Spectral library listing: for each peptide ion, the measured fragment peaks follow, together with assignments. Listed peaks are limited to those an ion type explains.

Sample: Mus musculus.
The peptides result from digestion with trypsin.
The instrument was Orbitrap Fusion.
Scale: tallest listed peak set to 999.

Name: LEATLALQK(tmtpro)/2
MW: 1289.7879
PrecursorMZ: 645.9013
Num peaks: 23
157.134 120 int. LA-CO
173.092 103 int. AT
185.129 167 int. LA
201.087 97 int. EA
215.140 766 a2
243.135 998 b2
284.125 271 int. EAT-H2O
286.177 269 a3
302.135 165 int. EAT
305.216 144 tag ion
314.172 299 b3
357.214 132 int. ATLA
397.209 385 b4-H2O
415.221 134 b4
451.321 999 y1
561.371 155 y2-H2O
562.353 406 y2-NH3
579.380 824 y2
581.331 126 b6-H2O
692.465 571 y3
746.475 106 y4-NH3
763.502 508 y4
876.586 119 y5
Conf.: 99%

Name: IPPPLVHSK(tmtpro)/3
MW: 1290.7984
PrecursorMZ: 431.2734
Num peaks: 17
110.072 589 Imm-H
183.150 508 a2
211.145 577 b2
305.215 383 tag ion
308.198 601 b3
310.214 183 int. PLV
329.205 387 y3-H2O++
338.210 555 y3++
405.252 222 b4
407.267 387 int. PPLV
451.321 493 y1
492.814 322 y6++
538.354 999 y2
541.340 349 y7++
544.324 193 int. PPLVH
675.413 757 y3
774.480 163 y4
Conf.: 99%

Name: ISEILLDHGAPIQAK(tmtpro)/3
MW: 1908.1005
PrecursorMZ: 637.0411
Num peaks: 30
110.072 177 Imm-H
173.129 268 a2
183.113 292 b2-H2O
183.150 274 int. PI-CO
195.088 144 int. HG
199.072 119 int. SE-H2O
201.124 231 b2
211.145 127 int. PI
217.083 243 int. SE
227.176 115 int. IL
253.094 152 int. DH
266.126 165 int. HGA
305.216 124 tag ion
310.116 185 int. DHG
312.157 494 b3-H2O
330.167 449 b3
381.154 176 int. DHGA
423.200 128 int. LDHG
425.241 109 b4-H2O
443.252 209 b4
451.322 877 y1
522.359 999 y2
633.392 293 y3-NH3
650.419 544 y3
843.528 106 y5-NH3
860.556 444 y5
931.591 112 y6
978.529 199 b9
1021.573 118 a10
1049.565 305 b10
Conf.: 99%

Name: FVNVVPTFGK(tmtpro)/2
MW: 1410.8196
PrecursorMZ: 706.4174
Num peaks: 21
120.081 275 Imm-F
171.113 46 int. PT-CO
181.098 29 int. PT-H2O
186.124 341 int. VN-CO
199.108 42 int. PT
214.119 349 int. VN
219.150 418 a2
247.145 523 b2
305.215 63 tag ion
313.188 236 int. VNV
361.188 999 b3
432.262 221 a4
443.230 29 b4-NH3
451.322 103 y1
460.257 201 b4
508.343 314 y2
655.411 240 y3
756.459 132 y4
835.499 39 y5-H2O
853.512 644 y5
952.581 39 y6
Conf.: 99%